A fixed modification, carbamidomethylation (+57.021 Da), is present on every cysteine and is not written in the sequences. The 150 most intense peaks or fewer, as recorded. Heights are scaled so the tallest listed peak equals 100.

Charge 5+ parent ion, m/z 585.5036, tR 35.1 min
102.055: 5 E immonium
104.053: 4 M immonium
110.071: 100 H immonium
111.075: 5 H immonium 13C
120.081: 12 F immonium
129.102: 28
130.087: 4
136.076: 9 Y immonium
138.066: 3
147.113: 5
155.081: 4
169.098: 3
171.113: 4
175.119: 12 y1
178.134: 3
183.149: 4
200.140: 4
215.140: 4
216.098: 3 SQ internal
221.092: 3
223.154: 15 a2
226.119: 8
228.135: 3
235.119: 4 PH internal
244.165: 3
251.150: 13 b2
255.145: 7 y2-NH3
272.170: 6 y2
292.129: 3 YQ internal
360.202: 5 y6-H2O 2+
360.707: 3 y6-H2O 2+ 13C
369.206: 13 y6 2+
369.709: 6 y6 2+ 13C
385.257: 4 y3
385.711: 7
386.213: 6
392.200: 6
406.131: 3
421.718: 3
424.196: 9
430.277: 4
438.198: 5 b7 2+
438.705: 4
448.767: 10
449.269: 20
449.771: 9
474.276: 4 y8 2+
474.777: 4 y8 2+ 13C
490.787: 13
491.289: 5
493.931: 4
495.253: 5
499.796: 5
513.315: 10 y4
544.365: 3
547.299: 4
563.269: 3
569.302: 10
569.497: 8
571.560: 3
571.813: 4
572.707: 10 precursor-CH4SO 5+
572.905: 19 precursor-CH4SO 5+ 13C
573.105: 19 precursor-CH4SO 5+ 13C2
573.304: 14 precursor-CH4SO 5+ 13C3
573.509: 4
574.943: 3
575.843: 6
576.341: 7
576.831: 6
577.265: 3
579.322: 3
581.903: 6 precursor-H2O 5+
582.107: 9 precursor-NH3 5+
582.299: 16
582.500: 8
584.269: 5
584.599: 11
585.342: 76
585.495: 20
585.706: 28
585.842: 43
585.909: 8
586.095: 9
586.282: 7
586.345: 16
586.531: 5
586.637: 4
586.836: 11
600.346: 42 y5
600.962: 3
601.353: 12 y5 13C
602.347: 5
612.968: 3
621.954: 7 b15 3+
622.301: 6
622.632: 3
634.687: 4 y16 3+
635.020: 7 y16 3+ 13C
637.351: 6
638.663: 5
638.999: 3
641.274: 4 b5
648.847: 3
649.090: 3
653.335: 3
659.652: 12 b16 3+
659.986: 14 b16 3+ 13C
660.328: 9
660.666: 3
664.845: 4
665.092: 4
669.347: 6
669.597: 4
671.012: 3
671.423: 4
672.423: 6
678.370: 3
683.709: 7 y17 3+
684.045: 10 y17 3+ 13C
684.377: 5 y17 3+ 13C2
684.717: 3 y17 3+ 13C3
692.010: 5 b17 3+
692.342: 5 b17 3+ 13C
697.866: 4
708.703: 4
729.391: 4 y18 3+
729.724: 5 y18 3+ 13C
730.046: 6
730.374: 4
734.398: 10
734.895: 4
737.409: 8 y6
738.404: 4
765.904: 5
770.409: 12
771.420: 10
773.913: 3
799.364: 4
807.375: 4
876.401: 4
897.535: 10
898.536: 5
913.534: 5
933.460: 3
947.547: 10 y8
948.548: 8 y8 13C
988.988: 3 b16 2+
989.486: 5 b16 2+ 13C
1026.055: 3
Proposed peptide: HLEM[Oxidation]NPHFGSHRYQILPLHSQIPR 0.99
Modifications: oxidation on M4; Formula: C131H199N41O34S; Precursor mass error: -0.3 ppm; Taxon: Homo sapiens; Precursor neutral mass: 2922.482 Da; Stretches of unproven order: H1-L2, E3-N5, G9-I15

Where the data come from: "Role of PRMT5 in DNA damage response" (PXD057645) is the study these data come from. The biological source of the sample is Homo sapiens. The study examines PRMT5, a symmetric arginine dimethyltransferase, and its interacting nuclear and mitochondrial proteins in human cells, and evaluates arginine methylation of these partners. Sample details: treatment: untreated. Enzymatic digestion was performed using trypsin. Data were collected with HCD fragmentation on Orbitrap Exploris 240.